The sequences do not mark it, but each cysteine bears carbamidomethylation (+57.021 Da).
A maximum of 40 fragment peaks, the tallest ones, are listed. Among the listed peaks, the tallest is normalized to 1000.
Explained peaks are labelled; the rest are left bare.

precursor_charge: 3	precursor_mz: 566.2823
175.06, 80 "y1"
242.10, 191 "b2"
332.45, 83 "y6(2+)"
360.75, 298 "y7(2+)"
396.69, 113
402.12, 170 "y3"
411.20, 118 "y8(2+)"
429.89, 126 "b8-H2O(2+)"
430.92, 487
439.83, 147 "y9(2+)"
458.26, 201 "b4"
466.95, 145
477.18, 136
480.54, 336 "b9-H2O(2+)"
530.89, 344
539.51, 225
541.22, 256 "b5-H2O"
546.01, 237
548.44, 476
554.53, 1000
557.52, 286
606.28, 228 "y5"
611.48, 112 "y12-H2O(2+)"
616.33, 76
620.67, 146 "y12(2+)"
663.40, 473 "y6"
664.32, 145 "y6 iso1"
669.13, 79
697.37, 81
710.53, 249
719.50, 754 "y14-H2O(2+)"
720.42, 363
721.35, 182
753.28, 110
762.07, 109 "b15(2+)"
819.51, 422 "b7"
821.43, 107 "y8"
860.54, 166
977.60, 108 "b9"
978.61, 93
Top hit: IKTDTPYGTGGGM(+15.99)NLR
Reliability: near certain, 99%
Formula: C71H117N21O25S | Theoretical neutral mass: 1695.8250 Da | Mass error: +0.0 ppm | Share of listed intensity explained: 49% | Cleavages seen: 9 of 15 | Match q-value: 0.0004

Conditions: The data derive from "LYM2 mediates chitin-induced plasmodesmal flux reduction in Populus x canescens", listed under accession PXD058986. The sample originates from Populus tremula x Populus alba. The study asks whether poplar LYM2 paralogs and PcLYM2-2 splice variants are made as proteins and bind chitin. Leaf protein extracts of soil-grown grey poplar were enriched on chitin magnetic beads, and the pull-downs were separated by SDS-PAGE, digested in-gel and analysed by LC-MS/MS; there is no control group. Sample conditions: strain: INRA 717-1B4; material: leaf; extract: chitin bead affinity pull-down, SDS-PAGE gel slice in-gel tryptic digest. Proteins were cut into peptides with trypsin. Acquisition was done on LTQ Orbitrap Velos. Fragments were measured at unit resolution, so match them within 0.5 m/z.